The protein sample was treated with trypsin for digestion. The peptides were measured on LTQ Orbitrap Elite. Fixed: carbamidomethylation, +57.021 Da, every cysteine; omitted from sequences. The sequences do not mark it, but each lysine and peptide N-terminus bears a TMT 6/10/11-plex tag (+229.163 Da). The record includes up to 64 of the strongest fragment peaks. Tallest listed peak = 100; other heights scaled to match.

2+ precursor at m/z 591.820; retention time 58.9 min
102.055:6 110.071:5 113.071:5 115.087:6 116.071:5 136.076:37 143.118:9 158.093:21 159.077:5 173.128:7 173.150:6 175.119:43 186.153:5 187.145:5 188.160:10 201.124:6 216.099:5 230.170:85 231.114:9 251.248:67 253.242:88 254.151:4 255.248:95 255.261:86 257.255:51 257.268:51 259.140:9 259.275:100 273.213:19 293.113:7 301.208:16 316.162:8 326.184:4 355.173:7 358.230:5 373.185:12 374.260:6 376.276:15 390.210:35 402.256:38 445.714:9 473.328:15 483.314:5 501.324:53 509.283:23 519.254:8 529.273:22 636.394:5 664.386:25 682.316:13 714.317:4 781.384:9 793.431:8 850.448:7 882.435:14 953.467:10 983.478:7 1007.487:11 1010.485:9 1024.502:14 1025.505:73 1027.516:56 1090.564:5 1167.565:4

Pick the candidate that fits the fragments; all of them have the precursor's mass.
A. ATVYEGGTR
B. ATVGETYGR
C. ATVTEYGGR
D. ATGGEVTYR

ATVYEGGTR (A).

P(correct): 0.99
Fragment ions:
mz,ion
175.119,y1
390.210,y4
519.254,y5
682.316,y6
781.384,y7
882.435,y8
301.208,b1
402.256,b2
501.324,b3
664.386,b4
793.431,b5
850.448,b6
158.093,y1-NH3
259.140,y2-NH3
316.162,y3-NH3
373.185,y4-NH3
483.314,b3-H2O
273.213,a1
374.260,a2
473.328,a3
636.394,a4
216.099,internal-GGT
102.055,Imm-E
136.076,Imm-Y
230.170,whole tag